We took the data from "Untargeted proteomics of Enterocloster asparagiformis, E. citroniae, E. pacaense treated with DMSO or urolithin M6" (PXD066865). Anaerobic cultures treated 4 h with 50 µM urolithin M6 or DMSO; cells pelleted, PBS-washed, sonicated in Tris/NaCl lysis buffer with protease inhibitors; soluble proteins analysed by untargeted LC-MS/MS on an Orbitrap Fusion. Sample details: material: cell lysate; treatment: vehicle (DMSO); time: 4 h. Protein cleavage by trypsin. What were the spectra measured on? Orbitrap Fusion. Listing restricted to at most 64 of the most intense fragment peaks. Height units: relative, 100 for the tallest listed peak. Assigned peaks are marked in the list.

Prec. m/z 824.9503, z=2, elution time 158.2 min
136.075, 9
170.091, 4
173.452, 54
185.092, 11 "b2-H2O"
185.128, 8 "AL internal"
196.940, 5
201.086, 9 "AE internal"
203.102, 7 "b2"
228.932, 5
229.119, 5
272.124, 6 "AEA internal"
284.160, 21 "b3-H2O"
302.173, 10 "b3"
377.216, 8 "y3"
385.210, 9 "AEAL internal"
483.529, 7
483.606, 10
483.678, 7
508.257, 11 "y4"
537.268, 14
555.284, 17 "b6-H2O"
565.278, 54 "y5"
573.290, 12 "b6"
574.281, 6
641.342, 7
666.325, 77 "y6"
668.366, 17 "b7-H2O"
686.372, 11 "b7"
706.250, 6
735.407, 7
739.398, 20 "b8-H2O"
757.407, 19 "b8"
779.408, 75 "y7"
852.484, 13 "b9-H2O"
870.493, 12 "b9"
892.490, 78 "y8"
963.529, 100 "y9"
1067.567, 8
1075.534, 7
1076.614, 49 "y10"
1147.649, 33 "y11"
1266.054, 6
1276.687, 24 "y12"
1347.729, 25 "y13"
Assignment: TTVAEALALITGMTTR
Chance of being right: 0.99
Mods: none | Chemical formula: C70H125N19O24S | Calculated monoisotopic mass: 1647.8866 Da | Explained intensity: 82% | Backbone bonds with an ion: 12 of 15 | Protein's organism: Enterocloster citroniae | Precursor neutral mass: 1647.886 Da